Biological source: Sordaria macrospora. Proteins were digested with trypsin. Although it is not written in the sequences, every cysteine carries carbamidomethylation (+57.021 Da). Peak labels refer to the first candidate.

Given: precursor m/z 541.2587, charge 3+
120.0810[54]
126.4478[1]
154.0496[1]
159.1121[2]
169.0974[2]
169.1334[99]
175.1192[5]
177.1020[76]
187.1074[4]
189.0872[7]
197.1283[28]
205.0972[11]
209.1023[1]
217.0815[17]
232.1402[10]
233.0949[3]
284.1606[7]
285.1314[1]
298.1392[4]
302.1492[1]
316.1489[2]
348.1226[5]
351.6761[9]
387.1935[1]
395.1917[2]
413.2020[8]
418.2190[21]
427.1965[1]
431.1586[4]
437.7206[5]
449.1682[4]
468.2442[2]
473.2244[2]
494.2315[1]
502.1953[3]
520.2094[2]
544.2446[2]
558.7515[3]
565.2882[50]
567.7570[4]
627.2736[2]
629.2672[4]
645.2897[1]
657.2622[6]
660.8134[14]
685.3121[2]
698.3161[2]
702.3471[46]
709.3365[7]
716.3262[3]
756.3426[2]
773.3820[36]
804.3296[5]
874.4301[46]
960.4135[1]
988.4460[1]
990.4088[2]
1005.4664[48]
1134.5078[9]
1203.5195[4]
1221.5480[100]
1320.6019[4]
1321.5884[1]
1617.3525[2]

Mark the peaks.
imm. F at 120.0810, internal VS-CO at 159.1121, internal VS-H2O at 169.0974, internal PV-CO at 169.1334, y1 at 175.1192, a2 at 177.1020, internal VS at 187.1074, internal SE-CO at 189.0872, internal PV at 197.1283, b2 at 205.0972, internal AH at 209.1023, internal SE at 217.0815, y2 at 232.1402, internal MT at 233.0949, internal PVS at 284.1606, internal VSE-H2O at 298.1392, b3 at 302.1492, internal VSE at 316.1489, internal SEM at 348.1226, y5++ at 351.6761, y6++ at 387.1935, internal PVSE at 413.2020, y3 at 418.2190, y7++ at 437.7206, internal SEMT at 449.1682, y12+++ at 473.2244, y8-H2O++ at 494.2315, internal PVSEM at 544.2446, y9-H2O++ at 558.7515, y4 at 565.2882, y9++ at 567.7570, internal PVSEMT at 645.2897, y11++ at 660.8134, y5-NH3 at 685.3121, y5 at 702.3471, y12++ at 709.3365, y6 at 773.3820, y7 at 874.4301, y8-NH3 at 988.4460, y8 at 1005.4664, y9 at 1134.5078, y10 at 1221.5480, y11 at 1320.6019

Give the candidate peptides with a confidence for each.
GFPVSEMTAHFWGR (firm)